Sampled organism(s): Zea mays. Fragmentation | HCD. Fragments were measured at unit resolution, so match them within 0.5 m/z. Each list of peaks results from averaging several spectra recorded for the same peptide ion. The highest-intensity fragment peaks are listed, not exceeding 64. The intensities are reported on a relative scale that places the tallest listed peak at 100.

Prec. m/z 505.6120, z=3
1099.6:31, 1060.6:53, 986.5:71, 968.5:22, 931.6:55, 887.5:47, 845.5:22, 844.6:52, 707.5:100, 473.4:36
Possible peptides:
  VILEESHSFGVLGK - 90%
Modified residues: none; Calculated monoisotopic mass: 1513.8140 Da; Cleavages seen: 6 of 13; Residues the ladder does not order: V1-E4, S8-F9, V11-K14
Fragment annotation:
- 707.5: y7
- 931.6: y9
- 1060.6: y10
- 844.6: y8
- 473.4: y5
- 1099.6: b10
- 845.5: y8+i